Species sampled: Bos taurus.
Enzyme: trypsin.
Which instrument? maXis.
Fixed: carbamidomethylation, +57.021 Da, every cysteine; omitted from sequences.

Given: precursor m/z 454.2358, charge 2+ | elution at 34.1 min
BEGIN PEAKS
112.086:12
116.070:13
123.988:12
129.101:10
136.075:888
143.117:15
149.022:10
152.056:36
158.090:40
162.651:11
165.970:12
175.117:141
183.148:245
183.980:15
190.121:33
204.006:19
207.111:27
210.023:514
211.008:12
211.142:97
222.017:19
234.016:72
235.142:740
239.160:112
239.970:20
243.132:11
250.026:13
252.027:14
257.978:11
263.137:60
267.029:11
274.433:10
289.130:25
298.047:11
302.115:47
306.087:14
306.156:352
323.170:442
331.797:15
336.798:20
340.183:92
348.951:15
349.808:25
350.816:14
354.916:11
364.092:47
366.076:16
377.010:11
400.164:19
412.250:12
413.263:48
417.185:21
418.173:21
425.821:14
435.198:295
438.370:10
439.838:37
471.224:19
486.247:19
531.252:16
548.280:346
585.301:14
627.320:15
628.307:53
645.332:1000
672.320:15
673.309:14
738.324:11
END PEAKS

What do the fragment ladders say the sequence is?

With m/z 454.2358 and charge 2+, the precursor has a neutral mass of 906.457 Da.

From the C-terminus, the y series, with water plus one proton (19.018) as its origin:
y1 175.117: +156.099 = R
y2 306.156: +131.039 = M
y3 435.198: +129.042 = E
y4 548.280: +113.082 = L/I
y5 645.332: +97.052 = P
The last y ion falls 262.13 short of MH+, which corresponds to a gap consistent with V + Y

Result: {262.13}PLEMR, incomplete where a mass is shown. Mass does not tell L from I, so L stands for either.

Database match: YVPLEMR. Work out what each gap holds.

262.13 Da is YV, whose residues add up to 262.132.
Total: 906.463 Da calculated, 906.457 Da from the precursor.

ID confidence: 0.99
What each peak is: 112.086 [immonium R-NH3], 136.075 [immonium Y], 158.090 [y1-NH3+], 175.117 [y1+], 183.148 [internal PL-CO], 211.142 [internal PL], 235.142 [a2+], 243.132 [internal LE], 263.137 [b2+], 289.130 [y2-NH3+], 306.156 [y2+], 323.170 [y5++], 340.183 [internal PLE], 417.185 [y3-H2O+], 418.173 [y3-NH3+], 435.198 [y3+], 471.224 [internal PLEM], 531.252 [y4-NH3+], 548.280 [y4+], 627.320 [y5-H2O+], 628.307 [y5-NH3+], 645.332 [y5+]